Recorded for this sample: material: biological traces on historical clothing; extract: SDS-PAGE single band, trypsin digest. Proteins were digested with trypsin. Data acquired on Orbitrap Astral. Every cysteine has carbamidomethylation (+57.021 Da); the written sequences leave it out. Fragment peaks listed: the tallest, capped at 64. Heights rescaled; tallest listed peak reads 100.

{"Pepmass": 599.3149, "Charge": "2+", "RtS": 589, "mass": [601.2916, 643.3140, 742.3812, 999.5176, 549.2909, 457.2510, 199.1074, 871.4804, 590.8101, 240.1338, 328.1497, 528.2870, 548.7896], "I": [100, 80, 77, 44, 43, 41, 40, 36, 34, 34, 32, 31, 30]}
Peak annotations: y6 = 643.3140 | y7 = 742.3812 | y9 = 999.5176 | y4 = 457.2510 | b2 = 199.1074 | b3 = 328.1497 | y5 = 528.2870 | y10^2 = 548.7896
Ranking:
- TPEKVDAANPR, probability 0.99
Modifications: none
Calculated monoisotopic mass: 1196.6149 Da
Explained intensity: 60%
Backbone bonds with an ion: 7 of 10
Order not fixed by the main ion series: A8-R11